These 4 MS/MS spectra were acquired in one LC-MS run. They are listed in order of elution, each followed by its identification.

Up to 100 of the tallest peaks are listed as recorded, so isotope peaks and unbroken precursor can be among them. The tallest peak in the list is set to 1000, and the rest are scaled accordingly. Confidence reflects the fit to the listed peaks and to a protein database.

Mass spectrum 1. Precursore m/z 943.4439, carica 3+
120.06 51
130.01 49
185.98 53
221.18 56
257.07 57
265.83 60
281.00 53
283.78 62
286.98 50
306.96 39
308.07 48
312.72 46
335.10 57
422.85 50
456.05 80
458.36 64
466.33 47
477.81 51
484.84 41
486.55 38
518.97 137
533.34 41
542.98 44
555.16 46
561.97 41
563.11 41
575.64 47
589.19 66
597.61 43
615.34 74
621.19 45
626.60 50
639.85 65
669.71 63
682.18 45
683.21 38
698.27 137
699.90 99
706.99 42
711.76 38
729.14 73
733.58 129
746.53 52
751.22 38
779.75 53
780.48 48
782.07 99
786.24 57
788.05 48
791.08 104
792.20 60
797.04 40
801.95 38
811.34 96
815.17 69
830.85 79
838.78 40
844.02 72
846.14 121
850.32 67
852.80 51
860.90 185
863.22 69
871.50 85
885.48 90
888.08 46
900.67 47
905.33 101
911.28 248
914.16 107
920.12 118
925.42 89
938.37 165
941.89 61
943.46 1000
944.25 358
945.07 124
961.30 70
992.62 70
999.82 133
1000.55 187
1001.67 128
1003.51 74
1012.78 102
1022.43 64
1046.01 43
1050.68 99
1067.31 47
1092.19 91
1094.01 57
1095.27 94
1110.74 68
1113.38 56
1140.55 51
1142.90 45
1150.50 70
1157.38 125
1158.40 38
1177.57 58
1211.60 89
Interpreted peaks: y12(2+) at 698.27, y13(2+) at 779.75, y18(2+) at 1050.68, b7 at 729.14, b8 at 786.24, b16(2+) at 914.16, b18(2+) at 999.82, y10-NH3 at 1113.38, b16-NH3(2+) or b16-H2O(2+) at 905.33, b11 or y20(2+) at 1157.38
Candidate peptides:
* RSVTAVDGNEQLYHQQGDPQQSNEK (prob. 90%)
Formula: C116H182N38O45 | Monoisotopic mass: 2827.3121 Da | Protein match: Lamin Dm0 (Lam, P08928) | Position in protein: 594-618 | Protein's organism: Drosophila melanogaster | Order taken from the database: R1-D7, N9-L12, H14-Q16, G17-D18, P19-K25

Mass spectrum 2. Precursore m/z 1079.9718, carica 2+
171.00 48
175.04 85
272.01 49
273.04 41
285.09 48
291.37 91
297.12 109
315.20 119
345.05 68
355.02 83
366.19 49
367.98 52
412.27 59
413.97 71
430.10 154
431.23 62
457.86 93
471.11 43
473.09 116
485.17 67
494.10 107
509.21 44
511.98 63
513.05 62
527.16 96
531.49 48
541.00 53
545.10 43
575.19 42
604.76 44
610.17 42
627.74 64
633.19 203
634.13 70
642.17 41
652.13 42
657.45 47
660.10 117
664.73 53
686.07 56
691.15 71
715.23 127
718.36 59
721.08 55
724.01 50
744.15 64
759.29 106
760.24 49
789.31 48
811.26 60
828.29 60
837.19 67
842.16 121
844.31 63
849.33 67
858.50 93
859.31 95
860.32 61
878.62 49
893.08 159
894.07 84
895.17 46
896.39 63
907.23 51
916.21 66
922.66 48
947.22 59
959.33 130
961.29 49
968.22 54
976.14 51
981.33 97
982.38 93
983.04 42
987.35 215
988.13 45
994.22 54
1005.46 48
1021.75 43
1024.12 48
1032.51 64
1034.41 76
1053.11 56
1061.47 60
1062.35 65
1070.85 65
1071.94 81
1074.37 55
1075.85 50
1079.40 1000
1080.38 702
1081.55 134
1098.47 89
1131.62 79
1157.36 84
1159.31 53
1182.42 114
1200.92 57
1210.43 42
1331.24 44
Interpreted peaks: y7 at 633.19, y10 at 987.35, b4 at 345.05, b6 at 545.10, b7 at 660.10, b9 at 828.29, b6-H2O at 527.16, b7-H2O at 642.17, a5 at 430.10, parent-H2O(2+) at 1070.85, y7+i at 634.13
Candidate peptides:
* DGDGLSDPASEQPEQPSSASGK (prob. 90%)
Formula: C86H135N25O40 | Monoisotopic mass: 2157.9298 Da | Protein match: Protein wings apart-like (wapl, Q9W517) | Position in protein: 195-216 | Protein's organism: Drosophila melanogaster | Order taken from the database: D1-G4, L5-S6, P8-A9, S10-Q12, P13-Q15, P16-K22

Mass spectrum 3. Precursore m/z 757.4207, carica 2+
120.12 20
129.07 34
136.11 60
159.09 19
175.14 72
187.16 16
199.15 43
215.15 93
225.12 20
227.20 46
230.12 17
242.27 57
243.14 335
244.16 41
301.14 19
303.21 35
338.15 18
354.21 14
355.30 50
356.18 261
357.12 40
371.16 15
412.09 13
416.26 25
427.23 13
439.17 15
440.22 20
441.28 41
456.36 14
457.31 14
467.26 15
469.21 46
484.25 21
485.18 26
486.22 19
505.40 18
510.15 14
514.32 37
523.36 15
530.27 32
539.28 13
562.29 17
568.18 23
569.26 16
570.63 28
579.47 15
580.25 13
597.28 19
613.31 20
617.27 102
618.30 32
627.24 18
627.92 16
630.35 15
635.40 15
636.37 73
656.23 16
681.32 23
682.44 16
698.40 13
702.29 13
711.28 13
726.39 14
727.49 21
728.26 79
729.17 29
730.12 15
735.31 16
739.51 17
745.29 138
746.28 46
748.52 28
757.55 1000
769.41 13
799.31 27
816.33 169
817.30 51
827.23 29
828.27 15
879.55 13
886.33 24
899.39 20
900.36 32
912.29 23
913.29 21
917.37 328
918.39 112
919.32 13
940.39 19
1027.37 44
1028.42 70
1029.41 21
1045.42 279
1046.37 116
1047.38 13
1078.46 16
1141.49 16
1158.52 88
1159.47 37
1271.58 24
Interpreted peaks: y1 at 175.14, y2 at 303.21, y3 at 416.26, y4 at 530.27, y5 at 617.27, y6 at 745.29, y7 at 816.33, y8 at 917.37, y9 at 1045.42, y10 at 1158.52, y11 at 1271.58, y11(2+) at 636.37, b2 at 243.14, b3 at 356.18, b4 at 469.21, b5 at 597.28, b6 at 698.40, b7 at 769.41, y6-NH3 at 728.26, y7-NH3 at 799.31, y8-H2O at 899.39, y8-NH3 at 900.36, y9-H2O at 1027.37, y9-NH3 at 1028.42, y9-H2O(2+) at 514.32, y10-NH3 at 1141.49, b2-H2O at 225.12, b3-H2O at 338.15, b6-NH3 at 681.32, a2 at 215.15, a4 at 441.28, parent-H2O(2+) at 748.52, b3+i at 357.12, y5+i at 618.30, y6-NH3+i at 729.17, y6+i at 746.28, y7+i at 817.30, y8+i at 918.39, y9-NH3+i at 1029.41, y9+i at 1046.37, y10+i at 1159.47
Candidate peptides:
* LELLQTAQSNLQR (prob. 99%)
Formula: C64H112N20O22 | Monoisotopic mass: 1512.8260 Da | Protein match: Integrator complex subunit 4 (IntS4, Q9W3E1) | Position in protein: 690-702 | Protein's organism: Drosophila melanogaster | Order taken from the database: L1-E2

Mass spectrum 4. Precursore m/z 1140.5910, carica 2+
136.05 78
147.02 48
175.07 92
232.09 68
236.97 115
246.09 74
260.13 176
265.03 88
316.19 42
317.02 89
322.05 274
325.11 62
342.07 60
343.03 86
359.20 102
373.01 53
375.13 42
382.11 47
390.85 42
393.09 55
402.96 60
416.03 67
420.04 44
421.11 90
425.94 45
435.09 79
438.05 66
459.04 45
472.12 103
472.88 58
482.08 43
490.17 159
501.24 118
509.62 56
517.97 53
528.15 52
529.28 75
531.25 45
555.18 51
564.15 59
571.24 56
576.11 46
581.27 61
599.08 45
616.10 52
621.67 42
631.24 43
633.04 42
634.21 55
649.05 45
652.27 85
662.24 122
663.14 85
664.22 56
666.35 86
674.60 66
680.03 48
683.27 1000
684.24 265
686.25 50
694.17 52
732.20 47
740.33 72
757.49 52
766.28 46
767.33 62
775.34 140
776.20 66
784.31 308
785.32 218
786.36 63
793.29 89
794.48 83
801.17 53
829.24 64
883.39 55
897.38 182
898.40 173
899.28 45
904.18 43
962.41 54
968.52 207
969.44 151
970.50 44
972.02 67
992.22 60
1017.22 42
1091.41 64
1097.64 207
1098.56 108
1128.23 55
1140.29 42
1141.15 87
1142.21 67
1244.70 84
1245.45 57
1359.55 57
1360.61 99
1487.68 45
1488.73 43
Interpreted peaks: y1 at 175.07, y2 at 246.09, y3 at 359.20, y4 at 472.12, y6 at 683.27, y7 at 784.31, y8 at 897.38, y9 at 968.52, y10 at 1097.64, y11 at 1244.70, y12 at 1359.55, y13 at 1487.68, b2 at 265.03, b3 at 322.05, b4 at 421.11, b5 at 581.27, b7 at 793.29, y3-NH3 at 342.07, y6-NH3 at 666.35, y7-H2O at 766.28, y7-NH3 at 767.33, b6-H2O at 662.24, b7-H2O at 775.34, a2 at 236.97, a4 at 393.09, a6 at 652.27, immonium Y at 136.05, y6+i at 684.24, b7-H2O+i at 776.20, y9+i at 969.44, y10+i at 1098.56, y13+i at 1488.73
Candidate peptides:
* TYGVC[+57.0215]VLQDFEALTPNLLAR (prob. 99%)
Formula: C102H162N26O31S | Monoisotopic mass: 2279.1620 Da | Protein match: RNA cytidine acetyltransferase (l(1)G0020, Q9W3C1) | Position in protein: 114-133 | Protein's organism: Drosophila melanogaster | Order taken from the database: T1-Y2, V6-L7, P15-N16

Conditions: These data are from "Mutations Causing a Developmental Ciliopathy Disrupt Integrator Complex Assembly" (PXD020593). Species listed for the study: Drosophila melanogaster and Homo sapiens. Recorded for this sample: strain: S2. Peptides were generated by digestion with trypsin. The peptides were measured on Orbitrap Fusion. Fragment m/z values are accurate only to about 0.5.